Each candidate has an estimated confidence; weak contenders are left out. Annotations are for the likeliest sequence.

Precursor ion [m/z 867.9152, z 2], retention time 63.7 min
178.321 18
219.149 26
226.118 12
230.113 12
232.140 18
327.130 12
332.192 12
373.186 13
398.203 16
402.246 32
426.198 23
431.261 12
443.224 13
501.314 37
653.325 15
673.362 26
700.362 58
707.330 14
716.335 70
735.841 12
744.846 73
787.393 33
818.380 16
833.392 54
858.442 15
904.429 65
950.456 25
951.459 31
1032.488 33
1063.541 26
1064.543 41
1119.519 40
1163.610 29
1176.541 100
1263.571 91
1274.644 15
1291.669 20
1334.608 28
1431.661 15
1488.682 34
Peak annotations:
| m/z | ion |
|---|---|
| 219.149 | a2+ |
| 226.118 | int GPA |
| 232.140 | y2+ |
| 373.186 | int FGPA |
| 402.246 | y4+ |
| 501.314 | y5+ |
| 673.362 | y7+ |
| 707.330 | y15-H2O++ |
| 716.335 | y15++ |
| 735.841 | y16-H2O++ |
| 744.846 | y16++ |
| 818.380 | y17++ |
| 833.392 | y8+ |
| 904.429 | y9+ |
| 1032.488 | y10+ |
| 1119.519 | y11+ |
| 1176.541 | y12+ |
| 1263.571 | y13+ |
| 1334.608 | y14+ |
| 1431.661 | y15+ |
| 1488.682 | y16+ |
Best hit: VFGPASGSQAC[+57.0215]GDVGLGR
ID confidence: high, 99%
Could also be: none found
Calculated monoisotopic mass: 1733.8155 Da
Intensity explained: 65%
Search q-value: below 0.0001
Neutral mass: 1733.816 Da
Order taken from the database: G12-D13, G15-L16, G17-R18
Probably co-isolated: QTNVQVLYSPGDVQGK, charge 2, m/z 866.95; its peaks: b2+ 230.113, y3+ 332.192, y4+ 431.261, b4+ 443.224, y7+ 700.362, y8+ 787.393, y9+ 950.456, y10+ 1063.541

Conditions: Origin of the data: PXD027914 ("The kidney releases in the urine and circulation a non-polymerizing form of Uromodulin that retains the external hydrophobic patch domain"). The sample: organism: Homo sapiens; method: Orbitrap Fusion Lumos, trypsin digest, EThcD. The sample was digested using trypsin. Fragmentation technique: HCD.